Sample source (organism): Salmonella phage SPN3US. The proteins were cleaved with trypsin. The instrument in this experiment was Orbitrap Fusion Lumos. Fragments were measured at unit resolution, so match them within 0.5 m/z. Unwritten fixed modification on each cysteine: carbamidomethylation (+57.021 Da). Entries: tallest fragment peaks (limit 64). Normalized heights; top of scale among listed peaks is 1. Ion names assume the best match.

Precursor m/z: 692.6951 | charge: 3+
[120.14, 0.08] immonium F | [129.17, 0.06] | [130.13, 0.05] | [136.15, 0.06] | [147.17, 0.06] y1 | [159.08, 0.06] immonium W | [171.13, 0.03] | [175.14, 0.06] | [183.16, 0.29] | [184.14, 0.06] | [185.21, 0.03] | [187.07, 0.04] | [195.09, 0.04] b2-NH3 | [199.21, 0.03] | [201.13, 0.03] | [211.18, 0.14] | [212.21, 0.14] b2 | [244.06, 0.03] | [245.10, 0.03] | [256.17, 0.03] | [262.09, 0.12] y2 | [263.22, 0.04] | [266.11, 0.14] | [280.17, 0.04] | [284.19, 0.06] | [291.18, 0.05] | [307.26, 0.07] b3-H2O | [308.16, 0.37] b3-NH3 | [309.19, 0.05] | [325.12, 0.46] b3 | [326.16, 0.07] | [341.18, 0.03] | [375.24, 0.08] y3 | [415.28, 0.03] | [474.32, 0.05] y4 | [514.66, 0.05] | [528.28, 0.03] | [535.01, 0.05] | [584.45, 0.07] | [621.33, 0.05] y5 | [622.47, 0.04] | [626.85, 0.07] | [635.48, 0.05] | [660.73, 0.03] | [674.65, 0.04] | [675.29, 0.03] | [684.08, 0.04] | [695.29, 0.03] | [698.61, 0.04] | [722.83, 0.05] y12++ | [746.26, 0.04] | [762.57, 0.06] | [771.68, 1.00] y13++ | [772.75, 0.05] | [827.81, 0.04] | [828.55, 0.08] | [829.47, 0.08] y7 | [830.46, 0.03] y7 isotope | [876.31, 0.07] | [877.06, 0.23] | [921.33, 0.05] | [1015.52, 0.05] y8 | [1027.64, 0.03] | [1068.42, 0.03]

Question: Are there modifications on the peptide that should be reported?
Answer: No, none.

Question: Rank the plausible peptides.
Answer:
- NPIPLPGEGWWHAFVIDK (near certain)

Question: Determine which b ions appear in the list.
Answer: b2 and b3.

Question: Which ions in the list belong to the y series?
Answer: y1, y2, y3, y4, y5, y7, y8, y12 and y13.

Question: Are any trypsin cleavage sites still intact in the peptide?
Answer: No missed cleavages.